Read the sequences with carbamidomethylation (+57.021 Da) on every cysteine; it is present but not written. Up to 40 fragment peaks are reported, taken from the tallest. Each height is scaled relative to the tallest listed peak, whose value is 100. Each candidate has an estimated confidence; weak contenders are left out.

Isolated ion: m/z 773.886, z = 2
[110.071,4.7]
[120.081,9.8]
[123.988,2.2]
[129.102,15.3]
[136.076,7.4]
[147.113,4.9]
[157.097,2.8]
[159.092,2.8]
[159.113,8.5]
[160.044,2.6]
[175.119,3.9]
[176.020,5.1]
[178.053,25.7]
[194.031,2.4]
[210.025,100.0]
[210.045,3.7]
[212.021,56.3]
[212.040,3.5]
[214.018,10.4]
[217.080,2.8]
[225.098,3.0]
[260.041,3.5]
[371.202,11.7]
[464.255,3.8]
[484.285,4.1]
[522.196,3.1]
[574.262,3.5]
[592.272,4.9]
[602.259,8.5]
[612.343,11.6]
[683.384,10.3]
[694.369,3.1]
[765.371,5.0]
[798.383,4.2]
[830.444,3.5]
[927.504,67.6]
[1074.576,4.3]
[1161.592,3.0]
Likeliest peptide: VGDGGSFPFAGALHSK (confidence 0.99)
Modified residues: none; Calculated monoisotopic mass: 1545.7576 Da; Explained intensity: 39%; Bond coverage: 10 of 15; Protein match: Probable pectin methylesterase CGR2 (CGR2, Q9M2Y6); Position in protein: 12-27; Organism: Arabidopsis thaliana; Precursor neutral mass: 1545.757 Da; Residues whose order the peaks leave open: V1-G2, D3-G5, G11-A12, H14-S15
Fragment annotation: 110.071 Imm-H, 120.081 Imm-F, 129.102 a2, 147.113 y1, 157.097 b2, 371.202 y3, 464.255 y9^2, 484.285 y4, 602.259 b7-H2O, 612.343 y6, 683.384 y7, 765.371 precursor-NH3^2, 830.444 y8, 927.504 y9, 1074.576 y10, 1161.592 y11

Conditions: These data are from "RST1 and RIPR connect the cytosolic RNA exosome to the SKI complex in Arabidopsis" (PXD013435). Sample origin: Arabidopsis thaliana. Digestion of the proteins employed trypsin. The mass spectrometer was Q Exactive.